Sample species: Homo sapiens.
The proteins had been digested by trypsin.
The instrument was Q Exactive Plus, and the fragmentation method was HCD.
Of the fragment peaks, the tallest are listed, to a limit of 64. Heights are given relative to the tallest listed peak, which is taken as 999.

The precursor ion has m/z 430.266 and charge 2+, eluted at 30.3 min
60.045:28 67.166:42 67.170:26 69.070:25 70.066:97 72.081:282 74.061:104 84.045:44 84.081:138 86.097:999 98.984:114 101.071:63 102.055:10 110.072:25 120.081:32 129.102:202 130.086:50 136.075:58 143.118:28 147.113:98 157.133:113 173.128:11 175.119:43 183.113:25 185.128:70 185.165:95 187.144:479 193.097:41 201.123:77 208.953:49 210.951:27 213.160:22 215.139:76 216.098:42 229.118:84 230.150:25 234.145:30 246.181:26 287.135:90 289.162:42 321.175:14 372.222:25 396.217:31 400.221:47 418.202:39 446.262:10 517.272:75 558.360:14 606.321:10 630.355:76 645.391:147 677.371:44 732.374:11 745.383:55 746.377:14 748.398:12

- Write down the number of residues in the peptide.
  8 residues.

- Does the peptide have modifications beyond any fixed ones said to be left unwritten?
  No, nothing to report.

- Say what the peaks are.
  imm(S) (60.05) | imm(V) (72.08) | a1 (74.06) | imm(Q-NH3) (84.05) | imm(K-NH3) (84.08) | imm(L/I) (86.10) | imm(Q) (101.07) | y1-H2O (129.10) | y1-NH3 (130.09) | y1 (147.11) | int. AI-CO (157.13) | int. LS-CO (173.13) | int. LS-H2O (183.11) | int. AI (185.13) | int. IV-CO (185.17) | a2 (187.14) | int. LS (201.12) | int. IV (213.16) | b2 (215.14) | int. SQ (216.10) | y2 (246.18) | int. SQA (287.14) | int. LSQA (400.22) | y5 (558.36) | y6 (645.39)

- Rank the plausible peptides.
  #1 TLSQAIVK, 95%

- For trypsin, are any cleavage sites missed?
  None.

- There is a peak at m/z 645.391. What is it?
  The m/z 645.391 peak is y6, meaning the last 6 residues (SQAIVK), charge 1+.

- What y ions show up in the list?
  y1, y2, y5 and y6.